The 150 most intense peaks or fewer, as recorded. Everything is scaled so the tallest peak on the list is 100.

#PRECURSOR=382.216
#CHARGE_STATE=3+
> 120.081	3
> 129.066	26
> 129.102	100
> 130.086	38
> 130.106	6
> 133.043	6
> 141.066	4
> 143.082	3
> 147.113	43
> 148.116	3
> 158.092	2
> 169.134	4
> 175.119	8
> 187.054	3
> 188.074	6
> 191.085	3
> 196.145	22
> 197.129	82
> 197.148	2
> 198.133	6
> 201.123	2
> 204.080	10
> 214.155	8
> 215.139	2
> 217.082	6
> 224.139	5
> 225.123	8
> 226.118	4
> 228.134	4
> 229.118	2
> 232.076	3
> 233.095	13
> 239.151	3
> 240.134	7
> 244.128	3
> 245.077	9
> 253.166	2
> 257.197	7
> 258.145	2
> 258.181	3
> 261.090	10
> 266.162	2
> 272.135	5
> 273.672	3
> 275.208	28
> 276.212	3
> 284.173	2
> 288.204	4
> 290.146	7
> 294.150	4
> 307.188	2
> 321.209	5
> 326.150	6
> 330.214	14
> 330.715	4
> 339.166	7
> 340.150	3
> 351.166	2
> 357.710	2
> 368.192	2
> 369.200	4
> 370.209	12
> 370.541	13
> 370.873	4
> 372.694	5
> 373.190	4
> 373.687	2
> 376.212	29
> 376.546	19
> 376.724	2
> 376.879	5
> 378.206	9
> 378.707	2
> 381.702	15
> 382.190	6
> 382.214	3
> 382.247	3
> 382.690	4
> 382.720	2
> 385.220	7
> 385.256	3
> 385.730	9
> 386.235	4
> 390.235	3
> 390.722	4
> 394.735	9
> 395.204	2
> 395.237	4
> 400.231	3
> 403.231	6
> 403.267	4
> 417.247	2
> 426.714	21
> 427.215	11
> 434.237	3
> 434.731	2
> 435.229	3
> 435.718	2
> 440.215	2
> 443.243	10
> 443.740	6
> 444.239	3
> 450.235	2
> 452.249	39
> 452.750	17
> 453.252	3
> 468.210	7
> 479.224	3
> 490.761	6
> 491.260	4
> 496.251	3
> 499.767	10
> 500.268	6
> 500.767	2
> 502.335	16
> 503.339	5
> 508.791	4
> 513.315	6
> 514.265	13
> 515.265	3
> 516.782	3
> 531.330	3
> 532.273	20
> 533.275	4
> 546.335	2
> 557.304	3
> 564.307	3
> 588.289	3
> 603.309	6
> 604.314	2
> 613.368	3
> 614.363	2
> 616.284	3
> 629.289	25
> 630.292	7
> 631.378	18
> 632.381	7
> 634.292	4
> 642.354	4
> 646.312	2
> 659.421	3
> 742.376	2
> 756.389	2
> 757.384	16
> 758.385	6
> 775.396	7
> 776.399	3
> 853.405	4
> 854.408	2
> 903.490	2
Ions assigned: y1-18 at 129.102 | y1 at 147.113 | y7^2+ at 452.249 | y1-17 at 130.086 | prec-18^3+ at 376.212 | y2 at 275.208 | b7-18^2+ at 426.714 | prec-18^3+ isotope at 376.546 | y7^2+ isotope at 452.750 | y5^2+ at 330.214 | internal DEIR at 514.265 | b7-18^2+ isotope at 427.215 | y7-18^2+ at 443.243 | b8^2+ at 499.767 | y6^2+ at 394.735 | b6^2+ at 378.206 | y6-18^2+ at 385.730 | b2-17 at 225.123 | a2 at 214.155 | b4-18 at 468.210 | internal IRD at 385.220 | b3-18 at 339.166 | y2-18 at 257.197 | b8^2+ isotope at 500.268 | y1-18 isotope at 130.106 | internal IRDK at 513.315 | b8-18^2+ at 490.761 | y5-18^2+ at 321.209 | prec-18^3+ 2nd isotope at 376.879 | b2-18 at 224.139 | b7-17 at 853.405 | y8^2+ at 508.791 | y5^2+ isotope at 330.715 | y6^2+ isotope at 395.237 | b6-18^2+ at 369.200 | b8-18^2+ isotope at 491.260 | y2-17 at 258.181 | internal DEIR isotope at 515.265 | y3 at 390.235 | y7^2+ 2nd isotope at 453.252 | y2 isotope at 276.212 | b3-17 at 340.150 | internal RDK at 400.231 | y5 at 659.421 | y1 isotope at 148.116 | prec^3+ at 382.214 | y4^2+ at 273.672 | b6^2+ isotope at 378.707 | y4 at 546.335 | b7^2+ at 435.718 | b7-17 isotope at 854.408 | y7 at 903.490 | b8^2+ 2nd isotope at 500.767
Best match: QIDEIRDKK
How sure: 99%
Alternative assignments: n/a
Modified residues: none
Calculated monoisotopic mass: 1143.6248 Da
Bond coverage: 8 of 8
Protein match: DNA repair protein RAD50 (RAD50, Q92878)
Location: 428-436
Precursor neutral mass: 1143.626 Da

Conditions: Source species: Homo sapiens. Crosslinking mass spectrometry of purified recombinant human MRE11-RAD50-NBS1 (MRN) complex bound to DNA in the presence of ATM, to support cryo-EM structural models of DNA end sensing. One crosslinked gel sample was injected twice with two stepped collision energy settings. Sample conditions: material: purified recombinant MRN complex with ATM and DNA; strain: Expi293F (expression host); treatment: BS3 crosslinking with 80 bp dsDNA, ATP and ATM; extract: in-gel trypsin digest. The digestion used trypsin. MS instrument: Orbitrap Exploris 480. The software merged each recognised isotope cluster into one peak at charge 1.